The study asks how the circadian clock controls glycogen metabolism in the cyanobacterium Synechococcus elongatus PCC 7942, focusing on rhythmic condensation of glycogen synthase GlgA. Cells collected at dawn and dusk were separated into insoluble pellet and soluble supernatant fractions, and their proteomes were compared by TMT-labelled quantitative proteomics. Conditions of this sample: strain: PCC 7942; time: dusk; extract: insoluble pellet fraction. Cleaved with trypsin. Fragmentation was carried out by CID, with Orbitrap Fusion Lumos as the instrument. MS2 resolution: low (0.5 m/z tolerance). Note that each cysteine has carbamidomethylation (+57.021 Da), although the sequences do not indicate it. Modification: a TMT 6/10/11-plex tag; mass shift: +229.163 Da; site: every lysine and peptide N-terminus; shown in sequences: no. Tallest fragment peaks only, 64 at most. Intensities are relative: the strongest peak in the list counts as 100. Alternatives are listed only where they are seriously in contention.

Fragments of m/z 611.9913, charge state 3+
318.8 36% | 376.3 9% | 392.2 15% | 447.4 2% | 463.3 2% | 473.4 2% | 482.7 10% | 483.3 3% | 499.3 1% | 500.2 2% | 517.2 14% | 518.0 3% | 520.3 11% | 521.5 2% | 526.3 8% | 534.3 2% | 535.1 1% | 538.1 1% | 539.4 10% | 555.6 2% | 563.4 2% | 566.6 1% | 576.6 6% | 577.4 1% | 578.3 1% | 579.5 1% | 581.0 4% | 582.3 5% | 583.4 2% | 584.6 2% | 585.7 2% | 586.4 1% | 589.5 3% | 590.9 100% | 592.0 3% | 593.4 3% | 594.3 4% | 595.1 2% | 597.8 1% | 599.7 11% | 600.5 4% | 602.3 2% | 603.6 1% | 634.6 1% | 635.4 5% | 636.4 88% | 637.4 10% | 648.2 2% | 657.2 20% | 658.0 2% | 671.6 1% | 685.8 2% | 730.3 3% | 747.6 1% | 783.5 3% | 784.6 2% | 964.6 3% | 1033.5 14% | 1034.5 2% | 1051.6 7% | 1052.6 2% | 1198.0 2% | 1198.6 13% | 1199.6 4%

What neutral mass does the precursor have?
Multiplying (m/z − 1.00728) by 3 gives a neutral mass of 1832.952 Da.

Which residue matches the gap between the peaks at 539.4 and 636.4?
That is a gap of 97.0, so it matches proline (P) (residue mass 97.1).

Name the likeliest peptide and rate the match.
FWSENASFPYK
Assignment confidence: 0.99

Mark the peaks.
y3++ (318.8) | y1 (376.3) | y4++ (392.2) | b6++ (482.7) | b7-H2O++ (517.2) | b7++ (526.3) | y2 (539.4) | b8-H2O++ (590.9) | b8++ (599.7) | y3 (636.4) | y3 M+1 (637.4) | y4 (783.5) | y4 M+1 (784.6) | b6 (964.6) | b7-H2O (1033.5) | b7 (1051.6) | b7 M+1 (1052.6) | b8 (1198.6) | b8 M+1 (1199.6)

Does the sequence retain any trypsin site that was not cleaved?
No.

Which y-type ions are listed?
y1, y2, y3 and y4.

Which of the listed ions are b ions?
b6, b7 and b8.

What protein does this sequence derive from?
Nitrate/nitrite binding protein NrtA (nrtA, P38043), residues 349 to 359.